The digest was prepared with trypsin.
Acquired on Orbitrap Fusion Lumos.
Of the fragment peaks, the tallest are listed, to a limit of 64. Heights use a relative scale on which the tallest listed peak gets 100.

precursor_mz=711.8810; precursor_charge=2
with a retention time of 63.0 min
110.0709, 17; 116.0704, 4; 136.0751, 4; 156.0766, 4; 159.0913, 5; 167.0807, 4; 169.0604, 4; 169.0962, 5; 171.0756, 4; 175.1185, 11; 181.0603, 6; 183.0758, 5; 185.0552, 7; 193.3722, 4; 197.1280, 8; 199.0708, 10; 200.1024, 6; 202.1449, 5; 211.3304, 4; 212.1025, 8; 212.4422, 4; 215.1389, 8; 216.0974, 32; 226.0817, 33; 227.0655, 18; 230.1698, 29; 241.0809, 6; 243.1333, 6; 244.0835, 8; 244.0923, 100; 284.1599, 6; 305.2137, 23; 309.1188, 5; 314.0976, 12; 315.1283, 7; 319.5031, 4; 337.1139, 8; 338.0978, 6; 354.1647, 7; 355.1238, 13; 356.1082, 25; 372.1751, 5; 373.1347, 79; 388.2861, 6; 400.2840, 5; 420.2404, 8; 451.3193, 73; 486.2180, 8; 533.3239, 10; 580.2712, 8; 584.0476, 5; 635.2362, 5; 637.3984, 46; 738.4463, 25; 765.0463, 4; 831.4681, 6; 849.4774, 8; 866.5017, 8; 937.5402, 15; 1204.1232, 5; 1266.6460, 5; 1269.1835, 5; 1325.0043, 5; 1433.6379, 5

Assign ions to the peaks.
159.0913 imm. W; 200.1024 AQ internal; 215.1389 EL-CO internal; 216.0974 a_2; 226.0817 b_2-H2O; 227.0655 b_2-NH3; 243.1333 EL internal; 244.0923 b_2; 305.2137 tag ion; 354.1647 EEL-H2O internal; 355.1238 b_3-H2O; 356.1082 b_3-NH3; 372.1751 EEL internal; 373.1347 b_3; 451.3193 y_1; 486.2180 b_4; 637.3984 y_2; 738.4463 y_3; 849.4774 y_4-NH3; 866.5017 y_4; 937.5402 y_5

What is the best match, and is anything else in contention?
NEELAQTWK(tmtpro)
Posterior probability: 0.99

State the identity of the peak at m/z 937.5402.
The ion observed at m/z 937.5402 is y_5. It represents the last 5 residues (AQTWK), charge 1+.

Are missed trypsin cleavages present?
Missed sites: 0.